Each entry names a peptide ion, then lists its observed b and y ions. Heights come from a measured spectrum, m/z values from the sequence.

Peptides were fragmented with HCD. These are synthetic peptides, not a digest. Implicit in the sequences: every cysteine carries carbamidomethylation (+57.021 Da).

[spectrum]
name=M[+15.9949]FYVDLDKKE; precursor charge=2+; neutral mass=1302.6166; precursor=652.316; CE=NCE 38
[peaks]
148.060 <180> y1
276.155 <739> y2
295.111 <999> b2
404.250 <709> y3
423.732 <30> y7++
458.174 <859> b3
505.264 <20> y8++
519.277 <220> y4
557.243 <30> b4
632.361 <230> y5
747.388 <380> y6
846.457 <290> y7
1009.520 <240> y8
1156.589 <40> y9

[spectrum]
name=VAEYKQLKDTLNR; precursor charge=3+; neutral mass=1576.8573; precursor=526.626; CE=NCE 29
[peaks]
171.113 <260> b2
175.119 <30> y1
289.162 <20> y2
300.155 <50> b3
373.711 <30> y6++
402.246 <30> y3
430.253 <10> y7++
494.283 <100> y8++
503.294 <140> y4
538.293 <40> b9++
558.330 <150> y9++
618.321 <250> y5
639.862 <450> y10++
704.383 <909> y11++
719.372 <20> b6
739.902 <999> y12++
746.416 <90> y6
832.456 <30> b7
859.500 <60> y7
987.558 <70> y8

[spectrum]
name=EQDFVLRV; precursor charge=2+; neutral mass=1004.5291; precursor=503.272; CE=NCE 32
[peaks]
118.086 <30> y1
258.108 <60> b2
274.187 <280> y2
317.208 <20> y5++
373.135 <20> b3
387.271 <889> y3
486.340 <789> y4
633.408 <539> y5
748.435 <999> y6
876.494 <20> y7

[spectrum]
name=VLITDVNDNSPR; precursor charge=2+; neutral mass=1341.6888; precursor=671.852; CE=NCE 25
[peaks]
213.160 <999> b2
272.172 <90> y2
326.244 <210> b3
359.204 <60> y3
427.292 <100> b4
473.247 <70> y4
509.233 <70> y9++
542.318 <80> b5
565.775 <380> y10++
588.274 <70> y5
622.318 <50> y11++
641.387 <40> b6
702.317 <310> y6
801.385 <180> y7
916.412 <310> y8
1017.460 <719> y9
1130.544 <340> y10
1243.628 <10> y11

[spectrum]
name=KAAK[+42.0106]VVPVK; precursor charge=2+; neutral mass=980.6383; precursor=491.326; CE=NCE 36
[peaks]
147.113 <559> y1
200.139 <60> b2
221.145 <20> b4++
246.181 <170> y2
270.679 <60> b5++
271.176 <60> b3
320.213 <70> b6++
343.234 <999> y3
356.242 <10> y6++
368.739 <20> b7++
391.760 <10> y7++
441.282 <180> b4
442.302 <200> y4
540.350 <539> b5
541.371 <160> y5
639.419 <809> b6
711.476 <60> y6
736.472 <80> b7
782.513 <210> y7
835.540 <80> b8
853.551 <210> y8

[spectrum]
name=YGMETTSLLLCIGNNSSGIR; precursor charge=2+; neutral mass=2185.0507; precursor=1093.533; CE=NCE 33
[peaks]
175.119 <140> y1
221.092 <70> b2
345.224 <60> y3
352.133 <80> b3
432.257 <70> y4
481.175 <90> b4
519.289 <80> y5
582.223 <20> b5
633.331 <70> y6
747.374 <130> y7
804.396 <729> y8
883.387 <60> b8
917.480 <360> y9
996.471 <60> b9
1077.511 <999> y10
1190.595 <819> y11
1303.679 <689> y12
1416.763 <180> y13
1503.795 <230> y14
1604.842 <120> y15
1705.890 <50> y16